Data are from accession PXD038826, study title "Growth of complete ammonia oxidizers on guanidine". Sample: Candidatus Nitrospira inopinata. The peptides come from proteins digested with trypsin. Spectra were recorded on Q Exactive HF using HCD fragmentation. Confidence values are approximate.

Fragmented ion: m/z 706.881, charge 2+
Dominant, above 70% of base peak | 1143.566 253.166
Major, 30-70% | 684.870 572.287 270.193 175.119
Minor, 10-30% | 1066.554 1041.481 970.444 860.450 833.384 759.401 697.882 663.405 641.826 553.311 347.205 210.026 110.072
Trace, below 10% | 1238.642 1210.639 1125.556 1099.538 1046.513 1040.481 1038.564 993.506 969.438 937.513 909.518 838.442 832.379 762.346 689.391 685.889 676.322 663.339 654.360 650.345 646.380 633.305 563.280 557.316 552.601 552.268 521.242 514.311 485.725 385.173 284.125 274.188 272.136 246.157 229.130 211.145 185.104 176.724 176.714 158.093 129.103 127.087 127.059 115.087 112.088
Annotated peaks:
mz,ion
175.119,y1 +R
246.157,y2 +A
347.205,y3 +T
759.401,y7
860.450,y8 +T
1046.513,y10 +GE
1143.566,y11 +P
572.287,y11^2
270.193,b2 +LR
553.311,b5 +PGE
654.360,b6 +T
838.442,b8 +PS
937.513,b9 +V
1066.554,b10 +E
1238.642,b12 +TA
158.093,y1-NH3
229.130,y2-NH3
1125.556,y11-H2O
563.280,y11-H2O^2
641.826,y12-NH3^2
253.166,b2-NH3
909.518,a9
1038.564,a10
1210.639,a12
284.125,PGE internal
385.173,PGET internal
112.088,immonium R-NH3
Top hit: LRPGETPSVETAR - secure
Mods: none
Chemical formula: C59H101N19O21
Intensity explained: 60%
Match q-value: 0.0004
From protein: DNA-directed RNA polymerase subunit beta (rpoB, A0A0S4KTQ2)
Neutral mass: 1411.747 Da